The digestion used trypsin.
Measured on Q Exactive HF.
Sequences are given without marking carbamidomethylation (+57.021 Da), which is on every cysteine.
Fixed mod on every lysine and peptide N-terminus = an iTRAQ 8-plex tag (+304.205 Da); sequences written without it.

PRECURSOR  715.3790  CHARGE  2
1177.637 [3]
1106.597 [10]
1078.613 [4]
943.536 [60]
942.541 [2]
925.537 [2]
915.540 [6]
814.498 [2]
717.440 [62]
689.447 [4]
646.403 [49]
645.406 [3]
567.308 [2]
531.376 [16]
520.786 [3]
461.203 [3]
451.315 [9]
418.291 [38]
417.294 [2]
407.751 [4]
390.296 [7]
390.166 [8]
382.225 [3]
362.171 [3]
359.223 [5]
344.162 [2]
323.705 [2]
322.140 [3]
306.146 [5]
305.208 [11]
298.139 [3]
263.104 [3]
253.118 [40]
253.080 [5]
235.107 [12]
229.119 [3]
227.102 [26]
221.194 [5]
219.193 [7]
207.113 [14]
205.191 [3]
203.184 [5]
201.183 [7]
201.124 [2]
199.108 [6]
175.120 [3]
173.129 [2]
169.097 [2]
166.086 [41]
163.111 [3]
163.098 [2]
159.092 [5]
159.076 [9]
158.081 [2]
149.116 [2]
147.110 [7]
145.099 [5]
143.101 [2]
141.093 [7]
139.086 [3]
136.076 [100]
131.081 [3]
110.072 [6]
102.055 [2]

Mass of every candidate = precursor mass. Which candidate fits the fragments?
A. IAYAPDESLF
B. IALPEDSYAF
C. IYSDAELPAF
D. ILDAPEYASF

Result: D, ILDAPEYASF. Matched b and y ions stand at 2 for A, 3 for B, 2 for C and 10 for D.

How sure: confident, 99%
Labelled peaks: 102.055 = immonium E, 131.081 = int(AS-CO), 136.076 = immonium Y, 159.076 = int(AS), 166.086 = y1, 169.097 = int(AP), 199.108 = int(PE-CO), 201.124 = int(LD-CO), 227.102 = int(PE), 229.119 = int(LD), 235.107 = y2-H2O, 253.118 = y2, 298.139 = int(APE), 306.146 = y3-H2O, 322.140 = int(YAS), 390.166 = int(PEY), 390.296 = a1, 418.291 = b1, 461.203 = int(APEY), 531.376 = b2, 646.403 = b3, 689.447 = a4, 717.440 = b4, 814.498 = b5, 915.540 = a6, 925.537 = b6-H2O, 943.536 = b6, 1106.597 = b7, 1177.637 = b8